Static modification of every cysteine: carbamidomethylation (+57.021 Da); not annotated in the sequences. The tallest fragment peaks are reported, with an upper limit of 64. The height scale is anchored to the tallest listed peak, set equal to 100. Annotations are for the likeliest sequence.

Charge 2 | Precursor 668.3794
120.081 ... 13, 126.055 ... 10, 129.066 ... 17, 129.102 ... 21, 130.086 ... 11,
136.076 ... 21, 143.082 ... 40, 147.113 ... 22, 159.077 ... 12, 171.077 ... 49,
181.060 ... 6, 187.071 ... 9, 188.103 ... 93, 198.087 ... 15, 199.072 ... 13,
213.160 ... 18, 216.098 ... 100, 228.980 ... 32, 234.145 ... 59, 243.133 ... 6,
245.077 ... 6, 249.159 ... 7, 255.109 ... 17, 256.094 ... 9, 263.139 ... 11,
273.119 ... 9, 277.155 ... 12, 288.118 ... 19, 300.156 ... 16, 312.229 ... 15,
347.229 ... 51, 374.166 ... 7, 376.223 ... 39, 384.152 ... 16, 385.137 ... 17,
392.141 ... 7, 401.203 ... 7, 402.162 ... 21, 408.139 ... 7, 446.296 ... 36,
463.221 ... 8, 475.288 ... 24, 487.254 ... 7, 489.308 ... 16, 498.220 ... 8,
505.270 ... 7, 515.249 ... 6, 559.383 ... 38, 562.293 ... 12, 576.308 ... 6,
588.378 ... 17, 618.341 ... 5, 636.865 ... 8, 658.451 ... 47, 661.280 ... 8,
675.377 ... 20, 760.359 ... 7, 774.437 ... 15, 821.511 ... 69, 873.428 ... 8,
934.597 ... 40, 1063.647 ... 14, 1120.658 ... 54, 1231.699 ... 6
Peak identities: 147.113 [y1 +K], 234.145 [y2 +S], 347.229 [y3 +I], 446.296 [y4 +V], 559.383 [y5 +L], 658.451 [y6 +V], 821.511 [y7 +Y], 934.597 [y8 +L], 1063.647 [y9 +E], 1120.658 [y10 +G], 216.098 [b2 +NT], 273.119 [b3 +G], 402.162 [b4 +E], 515.249 [b5 +L], 129.102 [y1-18], 130.086 [y1-17], 198.087 [b2-18], 199.072 [b2-17], 255.109 [b3-18], 256.094 [b3-17], 384.152 [b4-18], 385.137 [b4-17], 498.220 [b5-17], 661.280 [b6-17], 873.428 [b8-17], 188.103 [a2], 374.166 [a4], 487.254 [a5], 159.077 [int. TG], 187.071 [int. GE], 213.160 [int. VL], 243.133 [int. EL], 249.159 [int. LY-28], 263.139 [int. YV], 277.155 [int. LY], 288.118 [int. TGE], 300.156 [int. GEL], 312.229 [int. VLV], 376.223 [int. LYV], 401.203 [int. TGEL], 463.221 [int. GELY], 475.288 [int. YVLV], 489.308 [int. LYVL], 136.076 [Y immonium]
Ranking:
#1 NTGELYVLVISK - 99%
Formula: C61H102N14O19
Precursor error: -0.2 ppm
Explained intensity: 79%
Backbone bonds with an ion: 10 of 11
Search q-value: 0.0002
Measured neutral mass: 1334.744 Da

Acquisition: Peptides were produced with trypsin as the protease. Recorded with HCD fragmentation (instrument: Orbitrap Exploris 480).